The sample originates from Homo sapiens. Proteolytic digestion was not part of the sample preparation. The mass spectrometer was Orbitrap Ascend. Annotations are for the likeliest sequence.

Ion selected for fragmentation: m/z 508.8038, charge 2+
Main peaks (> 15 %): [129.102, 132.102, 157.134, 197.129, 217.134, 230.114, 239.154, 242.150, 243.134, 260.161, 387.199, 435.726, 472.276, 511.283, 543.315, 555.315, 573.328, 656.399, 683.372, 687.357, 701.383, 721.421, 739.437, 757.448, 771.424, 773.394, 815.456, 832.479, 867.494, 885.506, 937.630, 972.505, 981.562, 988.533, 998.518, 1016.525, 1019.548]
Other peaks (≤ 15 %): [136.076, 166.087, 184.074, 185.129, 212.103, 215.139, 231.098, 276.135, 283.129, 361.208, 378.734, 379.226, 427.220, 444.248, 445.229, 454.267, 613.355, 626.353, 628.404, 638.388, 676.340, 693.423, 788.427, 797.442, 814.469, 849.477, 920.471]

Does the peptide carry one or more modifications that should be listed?
No modification to report.

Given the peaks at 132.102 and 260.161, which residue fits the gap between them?
Peak-to-peak difference 128.059; matches glutamine (Q), residue mass 128.059.

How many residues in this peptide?
Its length is 9 residues.

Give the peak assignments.
y1 = 132.102, a2 = 157.134, b2 = 185.129, internal LT-18 = 197.129, internal TQ-18 = 212.103, internal LT = 215.139, internal TQ = 230.114, internal TE = 231.098, y2-18 = 242.150, y2-17 = 243.134, y2 = 260.161, y3 = 361.208, b7^2 = 379.226, internal TELT = 445.229, internal IKTE = 472.276, b5 = 543.315, a6 = 628.404, b6-18 = 638.388, b6 = 656.399, y6-17 = 687.357, b7-18 = 739.437, b7 = 757.448, y7-18 = 814.469, y7-17 = 815.456, y7 = 832.479, b8-18 = 867.494, b8 = 885.506

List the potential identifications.
1) AIKTELTQI 99%

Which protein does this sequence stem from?
RNA-binding protein Raly (RALY, Q9UKM9), residues 189 to 197.

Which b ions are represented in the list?
b2, b5, b6, b7 and b8.

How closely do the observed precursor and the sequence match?
The mass error is +1.7 ppm, as the calculated m/z is 508.8030.

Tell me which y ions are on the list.
y1, y2, y3 and y7.